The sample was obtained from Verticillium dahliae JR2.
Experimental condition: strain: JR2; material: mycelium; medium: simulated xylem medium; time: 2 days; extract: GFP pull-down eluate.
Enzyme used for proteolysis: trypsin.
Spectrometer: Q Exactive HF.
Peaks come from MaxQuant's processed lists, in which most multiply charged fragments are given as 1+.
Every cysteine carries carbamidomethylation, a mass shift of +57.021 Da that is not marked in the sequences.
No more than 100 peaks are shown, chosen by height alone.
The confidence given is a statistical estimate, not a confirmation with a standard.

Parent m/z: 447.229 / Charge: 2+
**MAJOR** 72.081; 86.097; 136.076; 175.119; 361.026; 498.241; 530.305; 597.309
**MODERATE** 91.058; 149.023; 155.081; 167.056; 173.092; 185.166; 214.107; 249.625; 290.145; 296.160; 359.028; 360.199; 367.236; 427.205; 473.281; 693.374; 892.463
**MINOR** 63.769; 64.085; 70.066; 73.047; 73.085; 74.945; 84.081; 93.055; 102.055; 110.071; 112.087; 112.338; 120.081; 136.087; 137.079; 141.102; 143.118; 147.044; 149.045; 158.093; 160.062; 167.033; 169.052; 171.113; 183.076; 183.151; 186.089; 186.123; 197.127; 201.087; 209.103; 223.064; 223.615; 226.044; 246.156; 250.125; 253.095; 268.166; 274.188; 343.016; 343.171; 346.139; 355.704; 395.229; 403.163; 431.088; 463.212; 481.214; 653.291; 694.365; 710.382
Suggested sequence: EAYGINAR
Certainty: 0.99
Modified residues: none
Molecular formula: C38H60N12O13
Cleavages seen: 6 of 7
Precursor neutral mass: 892.443 Da
Assignments: 175.119 y1; 246.156 y2; 360.199 y3; 473.281 y4; 530.305 y5; 693.374 y6; 201.087 b2; 158.093 y1-NH3; 343.171 y3-NH3; 183.076 b2-H2O; 346.139 b3-H2O; 403.163 b4-H2O; 102.055 a1; 173.092 a2; 86.097 imm L/I; 112.087 imm R-NH3; 136.076 imm Y; 137.079 imm Y iso1